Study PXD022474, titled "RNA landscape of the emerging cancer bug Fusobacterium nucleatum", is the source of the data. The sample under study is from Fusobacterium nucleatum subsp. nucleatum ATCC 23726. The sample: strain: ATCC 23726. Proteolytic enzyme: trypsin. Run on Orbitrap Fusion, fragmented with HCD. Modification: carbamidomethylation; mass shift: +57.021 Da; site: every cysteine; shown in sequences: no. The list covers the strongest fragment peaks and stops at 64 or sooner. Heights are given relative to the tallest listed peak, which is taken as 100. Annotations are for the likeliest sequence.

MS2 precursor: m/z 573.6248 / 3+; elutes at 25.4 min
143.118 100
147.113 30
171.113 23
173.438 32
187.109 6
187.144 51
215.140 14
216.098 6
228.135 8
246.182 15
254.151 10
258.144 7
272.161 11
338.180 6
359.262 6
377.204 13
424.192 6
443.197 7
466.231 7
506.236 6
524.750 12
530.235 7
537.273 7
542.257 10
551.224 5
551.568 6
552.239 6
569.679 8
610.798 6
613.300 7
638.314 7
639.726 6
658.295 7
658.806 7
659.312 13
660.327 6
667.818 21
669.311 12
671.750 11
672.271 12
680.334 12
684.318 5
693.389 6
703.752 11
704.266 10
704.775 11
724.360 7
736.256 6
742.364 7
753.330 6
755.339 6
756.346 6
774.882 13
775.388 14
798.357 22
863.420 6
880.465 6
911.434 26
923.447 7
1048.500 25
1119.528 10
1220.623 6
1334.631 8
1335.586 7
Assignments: {"a2": 143.12, "internal IT-CO": 187.14, "y1": 147.11, "y7": 911.43, "y8": 1048.50, "b2": 171.11, "y6": 798.36, "y11^2": 667.82, "internal IT": 215.14, "y13^2 13C": 775.39, "y11-NH3^2": 659.31, "y13^2": 774.88, "y3": 377.20, "y8^2": 524.75, "y5": 669.31, "b3": 272.16, "y9": 1119.53, "b3-H2O": 254.15, "y11": 1334.63, "internal IN": 228.14, "y12^2": 724.36, "y11-H2O^2": 658.81, "y2-H2O": 258.14, "internal NT": 216.10, "internal NTAH": 424.19, "y4": 506.24, "y10^2": 610.80}
Potential peptides:
1) GITINTAHIEYETEK, 99%
Chemical formula: C75H119N19O27; Calculated mass: 1717.8523 Da; Error: +0.2 ppm; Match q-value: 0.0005; Protein: Elongation factor Tu (tuf, Q8R603); Taxon: Fusobacterium nucleatum; Measured neutral mass: 1717.853 Da; Order taken from the database: G1-I2, T13-E14